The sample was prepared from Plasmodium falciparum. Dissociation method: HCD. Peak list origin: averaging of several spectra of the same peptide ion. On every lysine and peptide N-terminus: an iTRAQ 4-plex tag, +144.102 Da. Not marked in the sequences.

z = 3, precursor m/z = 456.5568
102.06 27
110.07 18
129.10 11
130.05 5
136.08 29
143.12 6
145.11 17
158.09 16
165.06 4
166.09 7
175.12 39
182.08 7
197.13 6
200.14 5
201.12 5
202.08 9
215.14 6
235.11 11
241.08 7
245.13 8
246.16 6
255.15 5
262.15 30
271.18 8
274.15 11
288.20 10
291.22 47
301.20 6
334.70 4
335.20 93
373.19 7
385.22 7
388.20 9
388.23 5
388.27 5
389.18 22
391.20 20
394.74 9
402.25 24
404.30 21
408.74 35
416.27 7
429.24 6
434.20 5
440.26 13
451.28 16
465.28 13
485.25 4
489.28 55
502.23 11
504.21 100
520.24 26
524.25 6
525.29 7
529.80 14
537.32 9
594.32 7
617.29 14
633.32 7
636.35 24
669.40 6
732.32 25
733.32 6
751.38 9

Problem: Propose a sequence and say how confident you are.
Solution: EDDLDFSNLR (very strong)

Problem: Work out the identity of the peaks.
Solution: 175.12 -> y1; 288.20 -> y2; 402.25 -> y3; 489.28 -> y4; 636.35 -> y5; 751.38 -> y6; 274.15 -> b1; 389.18 -> b2; 504.21 -> b3; 617.29 -> b4; 732.32 -> b5; 158.09 -> y1-NH3; 271.18 -> y2-NH3; 385.22 -> y3-NH3; 246.16 -> a1; 102.06 -> immonium E; 145.11 -> cleaved tag; 733.32 -> b5 isotope

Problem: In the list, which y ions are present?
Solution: y1, y2, y3, y4, y5 and y6.